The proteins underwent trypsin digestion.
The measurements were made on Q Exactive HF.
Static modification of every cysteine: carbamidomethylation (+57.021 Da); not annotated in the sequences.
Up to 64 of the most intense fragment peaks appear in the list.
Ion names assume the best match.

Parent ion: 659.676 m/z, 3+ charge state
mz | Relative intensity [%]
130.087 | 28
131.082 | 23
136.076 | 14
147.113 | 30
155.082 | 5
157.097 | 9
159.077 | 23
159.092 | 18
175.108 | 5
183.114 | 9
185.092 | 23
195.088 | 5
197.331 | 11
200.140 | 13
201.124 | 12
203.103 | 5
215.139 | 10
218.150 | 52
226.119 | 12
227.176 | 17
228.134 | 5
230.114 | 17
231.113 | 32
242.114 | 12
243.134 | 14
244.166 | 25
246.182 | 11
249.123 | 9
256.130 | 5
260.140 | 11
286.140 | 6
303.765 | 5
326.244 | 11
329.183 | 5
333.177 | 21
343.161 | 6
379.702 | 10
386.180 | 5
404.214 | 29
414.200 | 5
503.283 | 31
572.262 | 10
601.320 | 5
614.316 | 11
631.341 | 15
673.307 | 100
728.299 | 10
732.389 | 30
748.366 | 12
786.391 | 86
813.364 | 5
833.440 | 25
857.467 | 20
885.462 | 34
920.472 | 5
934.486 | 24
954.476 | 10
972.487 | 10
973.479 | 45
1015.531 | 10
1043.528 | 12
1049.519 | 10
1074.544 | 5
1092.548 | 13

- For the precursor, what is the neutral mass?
  M = (m/z − 1.00728) × 3 = 1976.006 Da.

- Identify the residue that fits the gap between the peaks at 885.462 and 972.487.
  Here the gap is 87.025, a match for serine (S) with its residue mass of 87.032.

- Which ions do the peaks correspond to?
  [(130.087, "y1-NH3"), (131.082, "internal SA-CO"), (147.113, "y1"), (159.077, "internal SA"), (159.092, "imm W"), (175.108, "internal TT-CO"), (185.092, "internal TT-H2O"), (200.140, "y2-H2O"), (201.124, "y2-NH3"), (203.103, "internal TT"), (218.150, "y2"), (228.134, "internal QV"), (230.114, "internal TQ"), (260.140, "a2"), (286.140, "internal VAD"), (329.183, "internal TQV"), (333.177, "y3"), (343.161, "internal NDL"), (386.180, "internal RND"), (404.214, "y4"), (414.200, "internal QVAD"), (503.283, "y5"), (572.262, "internal WRND"), (614.316, "y6-NH3"), (631.341, "y6"), (673.307, "b5"), (732.389, "y7"), (786.391, "b6"), (833.440, "y8"), (857.467, "a7"), (885.462, "b7"), (934.486, "y9"), (954.476, "b8-H2O"), (972.487, "b8"), (1015.531, "a9"), (1043.528, "b9"), (1074.544, "y11-H2O"), (1092.548, "y11")]

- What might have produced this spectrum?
  TWRNDLVSATTTQVADAK, almost certain

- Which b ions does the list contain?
  b5, b6, b7, b8 and b9.

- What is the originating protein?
  Inter-alpha-trypsin inhibitor heavy chain 2 (ITIH2, F7DAF6), residues 357 to 374.

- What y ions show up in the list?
  y1, y2, y3, y4, y5, y6, y7, y8, y9 and y11.